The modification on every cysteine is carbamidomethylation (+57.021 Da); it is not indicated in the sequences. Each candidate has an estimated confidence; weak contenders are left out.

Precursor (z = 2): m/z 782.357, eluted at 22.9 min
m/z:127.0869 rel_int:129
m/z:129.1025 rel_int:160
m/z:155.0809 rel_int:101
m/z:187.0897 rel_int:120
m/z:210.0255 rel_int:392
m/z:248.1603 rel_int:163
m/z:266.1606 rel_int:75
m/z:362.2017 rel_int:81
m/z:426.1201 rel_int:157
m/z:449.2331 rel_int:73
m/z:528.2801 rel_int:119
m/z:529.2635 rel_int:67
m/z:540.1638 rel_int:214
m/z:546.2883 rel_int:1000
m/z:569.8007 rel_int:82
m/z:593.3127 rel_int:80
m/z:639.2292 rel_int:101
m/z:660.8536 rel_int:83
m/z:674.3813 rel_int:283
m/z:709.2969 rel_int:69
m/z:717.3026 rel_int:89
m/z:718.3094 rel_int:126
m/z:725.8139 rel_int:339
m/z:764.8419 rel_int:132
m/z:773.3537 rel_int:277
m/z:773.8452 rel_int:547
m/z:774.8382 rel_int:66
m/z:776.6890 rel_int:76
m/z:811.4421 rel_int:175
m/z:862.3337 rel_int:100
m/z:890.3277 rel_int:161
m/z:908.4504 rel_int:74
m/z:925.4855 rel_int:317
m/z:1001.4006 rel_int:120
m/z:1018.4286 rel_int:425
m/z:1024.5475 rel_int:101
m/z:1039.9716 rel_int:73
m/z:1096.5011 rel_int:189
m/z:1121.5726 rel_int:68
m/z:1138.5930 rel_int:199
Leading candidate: YTCNVNHKPSNTK picked at isotope +1
Confidence: 85%
Could also be: YTCN(deam)VNHKPSNTK, 5%
The 1 Da shift has two readings: isotope or deamidation.
Modified residues: only the fixed ones; Monoisotopic mass: 1561.7307 Da; Intensity explained: 49%; Bonds covered: 9 of 12; Protein: Immunoglobulin heavy constant gamma 3 (IGHG3, P01860); Residues: 81-93; Organism: Homo sapiens; Precursor neutral mass: 1562.699 Da (M+1 peak); Residues whose order the peaks leave open: Y1-C3, T12-K13
Peak assignments for the leading candidate: y5 = 546.29, y8 = 925.49, y6 = 674.38, parent-NH3^2 = 773.35, y10 = 1138.59, b9-H2O = 1096.50, y7 = 811.44, y2 = 248.16, y1-H2O = 129.10, y5-H2O = 528.28, y9 = 1024.55, y10^2 = 569.80, y3 = 362.20, HK internal = 266.16, y8-NH3 = 908.45, y4 = 449.23, y10-NH3 = 1121.57, y5-NH3 = 529.26

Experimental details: Taxon: Homo sapiens. The sample: material: lung tissue; clinical group: adjacent non-malignant lung tissue; method: nanoLC-MS/MS, Q Exactive Plus, data-dependent, label-free. The data were collected using HCD fragmentation.